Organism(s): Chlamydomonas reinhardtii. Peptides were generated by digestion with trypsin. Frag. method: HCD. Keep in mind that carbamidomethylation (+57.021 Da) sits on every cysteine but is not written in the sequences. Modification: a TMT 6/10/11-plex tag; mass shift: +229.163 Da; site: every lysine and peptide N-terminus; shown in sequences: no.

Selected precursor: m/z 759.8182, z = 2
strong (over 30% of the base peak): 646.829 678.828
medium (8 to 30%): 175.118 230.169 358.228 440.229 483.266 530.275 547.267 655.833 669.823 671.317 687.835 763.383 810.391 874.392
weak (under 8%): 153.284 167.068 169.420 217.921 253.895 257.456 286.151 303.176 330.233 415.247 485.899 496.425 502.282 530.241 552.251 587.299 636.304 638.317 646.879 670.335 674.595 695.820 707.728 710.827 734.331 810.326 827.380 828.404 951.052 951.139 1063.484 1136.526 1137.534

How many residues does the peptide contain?
Its length is 11 residues.

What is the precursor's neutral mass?
Take the m/z, subtract 1.00728, multiply what remains by 2, and you get 1517.622 Da.

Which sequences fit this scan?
{"QGDGM(ox)AS(ph)PM(ox)QR": "99%"}

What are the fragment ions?
- y1, 175.118
- cleaved tag, 230.169
- y2-NH3, 286.151
- y2, 303.176
- a1, 330.233
- b1, 358.228
- b2, 415.247
- y4-CH4SO, 483.266
- a3, 502.282
- y4-NH3, 530.241
- b3, 530.275
- y4, 547.267
- b4, 587.299
- b5-CH4SO, 670.335
- p-H3PO4++, 710.827
- b5, 734.331
- b7-H3PO4, 874.392